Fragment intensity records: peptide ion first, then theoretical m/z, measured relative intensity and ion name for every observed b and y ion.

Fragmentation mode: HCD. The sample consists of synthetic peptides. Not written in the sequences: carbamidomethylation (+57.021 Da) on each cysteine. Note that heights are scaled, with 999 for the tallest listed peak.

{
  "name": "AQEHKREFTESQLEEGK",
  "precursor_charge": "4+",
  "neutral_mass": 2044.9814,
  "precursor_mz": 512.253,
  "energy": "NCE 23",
  "peaks": [[147.113,30,"y1"],[200.103,40,"b2"],[204.134,180,"y2"],[231.613,20,"y4 2+"],[288.155,180,"y5 2+"],[333.177,190,"y3"],[352.185,50,"y6 2+"],[376.525,30,"b9 3+"],[395.701,50,"y7 2+"],[419.539,230,"b10 3+"],[448.549,270,"b11 3+"],[462.219,789,"y4"],[466.204,10,"b4"],[491.236,220,"b12 3+"],[528.930,30,"b13 3+"],[564.283,140,"b9 2+"],[571.945,20,"b14 3+"],[573.288,20,"y14 3+"],[575.304,999,"y5"],[628.805,719,"b10 2+"],[672.321,669,"b11 2+"],[703.362,80,"y6"],[736.350,919,"b12 2+"],[790.394,40,"y7"],[792.892,90,"b13 2+"],[857.413,10,"b14 2+"]]
}

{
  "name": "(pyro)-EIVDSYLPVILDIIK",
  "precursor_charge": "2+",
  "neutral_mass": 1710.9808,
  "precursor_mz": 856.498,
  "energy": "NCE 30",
  "peaks": [[147.113,50,"y1"],[260.197,40,"y2"],[324.192,180,"b3"],[373.281,40,"y3"],[439.219,220,"b4"],[488.308,70,"y4"],[526.251,230,"b5"],[601.392,70,"y5"],[689.314,50,"b6"],[714.476,60,"y6"],[802.398,40,"b7"],[813.544,20,"y7"],[910.597,999,"y8"],[1023.681,290,"y9"],[1186.745,110,"y10"],[1273.777,80,"y11"],[1388.804,40,"y12"]]
}

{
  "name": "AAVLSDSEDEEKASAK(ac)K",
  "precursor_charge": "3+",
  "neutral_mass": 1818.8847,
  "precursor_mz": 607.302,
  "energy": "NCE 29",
  "peaks": [[143.081,100,"b2"],[147.113,60,"y1"],[242.150,220,"b3"],[317.218,40,"y2"],[355.234,10,"b4"],[388.255,10,"y3"],[475.287,40,"y4"],[524.269,30,"y9 2+"],[546.325,60,"y5"],[588.791,10,"y10 2+"],[632.307,190,"y11 2+"],[674.420,50,"y6"],[689.820,210,"y12 2+"],[733.336,999,"y13 2+"],[789.878,699,"y14 2+"],[803.462,30,"y7"],[839.413,180,"y15 2+"],[874.931,20,"y16 2+"],[932.505,30,"y8"],[1047.532,40,"y9"],[1263.606,20,"y11"]]
}

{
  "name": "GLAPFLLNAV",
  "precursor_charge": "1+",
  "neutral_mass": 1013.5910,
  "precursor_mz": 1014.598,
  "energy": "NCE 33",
  "peaks": [[171.113,180,"b2"],[189.123,80,"y2"],[242.150,370,"b3"],[303.166,160,"y3"],[339.203,190,"b4"],[416.250,110,"y4"],[486.271,599,"b5"],[599.355,999,"b6"],[712.439,280,"b7"],[773.456,480,"y7"],[826.482,80,"b8"],[844.493,90,"y8"],[897.519,100,"b9"]]
}

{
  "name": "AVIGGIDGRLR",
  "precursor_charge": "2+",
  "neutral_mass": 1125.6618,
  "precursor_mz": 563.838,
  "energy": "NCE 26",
  "peaks": [[171.113,330,"b2"],[175.119,440,"y1"],[284.197,200,"b3"],[422.243,220,"y8 2+"],[478.785,999,"y9 2+"],[501.326,839,"y4"],[616.353,180,"y5"],[626.351,370,"b7"],[843.480,320,"y8"],[952.557,240,"b10"]]
}

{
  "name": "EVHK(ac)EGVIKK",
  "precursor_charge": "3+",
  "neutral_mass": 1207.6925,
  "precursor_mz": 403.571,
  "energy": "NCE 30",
  "peaks": [[147.113,539,"y1"],[194.650,140,"y3 2+"],[229.118,30,"b2"],[244.184,70,"y4 2+"],[272.694,230,"y5 2+"],[275.208,719,"y2"],[337.216,20,"y6 2+"],[366.177,60,"b3"],[388.292,999,"y3"],[422.269,300,"y7 2+"],[487.360,170,"y4"],[490.798,759,"y8 2+"],[531.801,220,"b9 2+"],[536.283,70,"b4"],[540.332,130,"y9 2+"],[544.382,380,"y5"],[665.325,30,"b5"],[673.424,100,"y6"],[722.347,130,"b6"],[821.415,50,"b7"],[843.530,80,"y7"]]
}

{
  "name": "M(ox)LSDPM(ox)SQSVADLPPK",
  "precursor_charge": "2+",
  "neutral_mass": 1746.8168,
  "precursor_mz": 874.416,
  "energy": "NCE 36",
  "peaks": [[147.113,60,"y1"],[244.166,300,"y2"],[261.127,300,"b2"],[341.218,999,"y3"],[348.159,60,"b3"],[454.302,210,"y4"],[463.186,80,"b4"],[569.329,40,"y5"],[640.366,70,"y6"],[643.326,90,"y12 2+"],[739.435,40,"y7"],[826.467,80,"y8"],[954.525,20,"y9"],[1041.557,100,"y10"],[1285.646,70,"y12"]]
}

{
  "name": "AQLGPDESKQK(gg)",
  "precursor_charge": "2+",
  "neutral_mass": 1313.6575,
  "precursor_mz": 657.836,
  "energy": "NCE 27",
  "peaks": [[200.103,829,"b2"],[261.156,110,"y1"],[313.187,260,"b3"],[370.208,120,"b4"],[389.214,60,"y2"],[473.235,290,"y7 2+"],[501.746,160,"y8 2+"],[517.309,40,"y3"],[558.288,579,"y9 2+"],[604.341,120,"y4"],[622.318,50,"y10 2+"],[733.384,110,"y5"],[945.464,569,"y7"],[1002.485,999,"y8"],[1054.516,90,"b10"],[1115.569,549,"y9"]]
}

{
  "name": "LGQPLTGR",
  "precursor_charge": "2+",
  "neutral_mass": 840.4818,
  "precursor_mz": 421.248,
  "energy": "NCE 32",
  "peaks": [[171.113,80,"b2"],[175.119,100,"y1"],[232.140,60,"y2"],[272.166,70,"y5 2+"],[299.171,50,"b3"],[333.188,110,"y3"],[446.272,100,"y4"],[543.325,999,"y5"],[671.383,30,"y6"],[728.405,200,"y7"]]
}

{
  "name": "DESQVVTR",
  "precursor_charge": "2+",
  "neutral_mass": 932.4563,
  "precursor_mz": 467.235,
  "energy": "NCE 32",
  "peaks": [[175.119,160,"y1"],[245.077,480,"b2"],[276.167,180,"y2"],[332.109,70,"b3"],[375.235,490,"y3"],[474.303,599,"y4"],[602.362,320,"y5"],[689.394,999,"y6"]]
}

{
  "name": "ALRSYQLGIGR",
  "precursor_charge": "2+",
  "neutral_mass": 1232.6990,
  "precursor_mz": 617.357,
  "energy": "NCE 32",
  "peaks": [[175.119,500,"y1"],[185.128,200,"b2"],[232.140,190,"y2"],[341.230,290,"b3"],[360.195,60,"b6 2+"],[402.246,260,"y4"],[428.262,70,"b4"],[445.248,70,"b8 2+"],[515.330,270,"y5"],[525.296,140,"y9 2+"],[581.838,40,"y10 2+"],[591.325,130,"b5"],[643.389,290,"y6"],[719.383,260,"b6"],[806.452,420,"y7"],[832.468,230,"b7"],[889.489,589,"b8"],[893.484,999,"y8"],[1002.573,230,"b9"],[1059.595,260,"b10"]]
}